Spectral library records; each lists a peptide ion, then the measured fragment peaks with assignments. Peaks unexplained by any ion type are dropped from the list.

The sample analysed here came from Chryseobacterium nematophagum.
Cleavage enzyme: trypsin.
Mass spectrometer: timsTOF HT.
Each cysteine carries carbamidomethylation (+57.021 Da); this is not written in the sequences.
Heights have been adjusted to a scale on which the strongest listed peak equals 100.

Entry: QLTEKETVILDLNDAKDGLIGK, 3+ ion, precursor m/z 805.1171
487.327 3 y5
512.786 2 b9-H2O(2+)
602.351 3 y6
712.355 2 b6-NH3
730.441 2 y7
801.482 3 y8
830.422 2 b7
911.472 5 b8-H2O
916.511 3 y9
929.503 3 b8
1012.527 2 y10-H2O
1025.547 2 b9-NH3
1030.555 9 y10
1042.587 2 b9
1086.586 3 y20(2+)
1137.656 2 b10-H2O
1143.639 9 y11
1155.661 2 b10
1252.686 4 b11-H2O
1258.668 3 y12
1270.693 4 b11
1366.759 2 b12-NH3
1484.843 2 y14
1684.960 2 y16
1813.992 4 y17
1942.083 3 y18
2053.105 2 y19-H2O
2079.081 2 b19-H2O
2097.112 2 b19
2154.154 2 y20-H2O
2172.172 7 y20
2210.195 2 b20
2267.229 1 b21
2413.321 100 p
P(correct): 99%

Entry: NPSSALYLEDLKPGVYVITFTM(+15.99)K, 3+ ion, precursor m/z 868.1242
440.179 11 b5-NH3
553.265 22 b6-NH3
570.287 21 b6
643.314 16 y5
756.399 14 y6
846.433 13 b8
862.121 12 p-H2O(3+)
1207.671 15 y11-CH4SO
1271.671 20 y11
1399.770 24 y12
1512.851 16 y13
1627.877 12 y14
1692.915 15 y15-CH4SO
1756.922 47 y15
1870.001 32 y16
2033.072 100 y17
2146.147 56 y18
2217.197 43 y19
2304.223 60 y20
2391.258 50 y21
2488.310 52 y22
2602.354 80 p
P(correct): 99%

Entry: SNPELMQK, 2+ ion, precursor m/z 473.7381
258.146 2 y2-NH3
260.106 1 int MQ
275.173 1 y2
340.187 8 int PEL
406.212 8 y3
411.152 3 b4-NH3
471.228 5 int PELM
502.232 1 int ELMQ
502.274 1 y4-NH3
519.296 14 y4
524.234 1 b5-NH3
599.284 6 int PELMQ
630.327 3 y5-H2O
648.340 15 y5
727.377 4 y6-H2O
728.364 3 y6-NH3
745.392 100 y6
P(correct): 99%

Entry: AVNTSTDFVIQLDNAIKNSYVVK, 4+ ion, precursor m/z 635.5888
535.635 5 y14(3+)
568.665 5 y15(3+)
616.838 5 y11-H2O(2+)
617.672 6 y16(3+)
625.842 18 y11(2+)
671.304 7 b7-H2O
682.390 19 y12(2+)
689.316 13 b7
709.382 10 y6
818.369 14 b8-H2O
819.349 9 b8-NH3
836.367 6 b8
837.495 10 y7
852.500 10 y15(2+)
950.561 7 y8
1491.817 76 y13
1604.904 100 y14
1703.974 19 y15
1851.036 18 y16
2067.124 20 y18
2154.135 12 y19
P(correct): 99%